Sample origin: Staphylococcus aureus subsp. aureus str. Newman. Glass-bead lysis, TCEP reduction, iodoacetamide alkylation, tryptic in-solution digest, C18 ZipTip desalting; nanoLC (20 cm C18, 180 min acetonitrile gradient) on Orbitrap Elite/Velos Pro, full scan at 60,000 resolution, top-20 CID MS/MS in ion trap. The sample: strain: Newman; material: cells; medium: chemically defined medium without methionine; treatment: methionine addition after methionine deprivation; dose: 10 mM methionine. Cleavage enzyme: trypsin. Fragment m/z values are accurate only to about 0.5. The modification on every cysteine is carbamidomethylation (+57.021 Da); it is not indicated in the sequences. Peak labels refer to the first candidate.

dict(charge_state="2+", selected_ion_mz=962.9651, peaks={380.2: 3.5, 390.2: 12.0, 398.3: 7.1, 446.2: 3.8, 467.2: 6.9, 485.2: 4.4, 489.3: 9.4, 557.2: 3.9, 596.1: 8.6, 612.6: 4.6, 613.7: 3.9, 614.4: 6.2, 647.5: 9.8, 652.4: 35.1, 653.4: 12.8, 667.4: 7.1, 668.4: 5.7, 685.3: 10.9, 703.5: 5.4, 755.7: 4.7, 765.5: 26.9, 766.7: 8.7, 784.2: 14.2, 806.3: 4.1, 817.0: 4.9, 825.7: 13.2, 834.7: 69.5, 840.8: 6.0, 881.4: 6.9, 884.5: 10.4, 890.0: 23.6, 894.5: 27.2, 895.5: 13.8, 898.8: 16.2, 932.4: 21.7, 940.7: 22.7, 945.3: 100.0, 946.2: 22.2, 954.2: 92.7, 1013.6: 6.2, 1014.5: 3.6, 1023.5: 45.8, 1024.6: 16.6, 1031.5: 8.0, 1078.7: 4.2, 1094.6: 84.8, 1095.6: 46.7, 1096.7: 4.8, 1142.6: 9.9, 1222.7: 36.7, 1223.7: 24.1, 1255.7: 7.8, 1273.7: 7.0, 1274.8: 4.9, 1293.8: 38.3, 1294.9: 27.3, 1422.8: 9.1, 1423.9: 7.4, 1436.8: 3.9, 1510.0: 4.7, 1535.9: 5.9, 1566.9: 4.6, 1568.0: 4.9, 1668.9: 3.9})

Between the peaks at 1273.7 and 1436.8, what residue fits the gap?
The observed gap, 163.1, agrees with the residue mass of tyrosine (Y), 163.1.

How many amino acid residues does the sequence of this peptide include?
The peptide is 17 residues long.

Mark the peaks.
390.2 y3 +NTR, 489.3 y4 +V, 652.4 y5 +Y, 765.5 y6 +I, 894.5 y7 +E, 1023.5 y8 +E, 1094.6 y9 +A, 1222.7 y10 +K, 1293.8 y11 +A, 647.5 y11^2, 1422.8 y12 +E, 1566.9 y14 +GS, 784.2 y14^2, 834.7 y15^2 +T, 898.8 y16^2 +Q, 1031.5 b10, 1273.7 b12 +EI, 1436.8 b13 +Y, 1535.9 b14 +V, 398.3 b4-H2O, 485.2 b5-H2O, 614.4 b6-H2O, 685.3 b7-H2O, 884.5 b9-H2O, 1013.6 b10-H2O, 1142.6 b11-H2O, 1255.7 b12-H2O, 825.7 y15-H2O^2 or b15^2, 954.2 p-H2O^2, 653.4 y5 M+1, 766.7 y6 M+1, 895.5 y7 M+1, 1024.6 y8 M+1, 1095.6 y9 M+1, 1223.7 y10 M+1, 1274.8 b12 M+1, 1294.9 y11 M+1, 1423.9 y12 M+1, 1568.0 y14 M+1

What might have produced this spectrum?
EQTGSEAKAEEIYVNTR (0.99)

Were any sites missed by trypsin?
missed=1; after K8.

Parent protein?
L-lactate dehydrogenase 2 (ldh2, A6QK89), residues 202 to 218.

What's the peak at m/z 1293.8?
At m/z 1293.8 the ion is y11, which denotes the last 11 residues (AKAEEIYVNTR), charge 1+.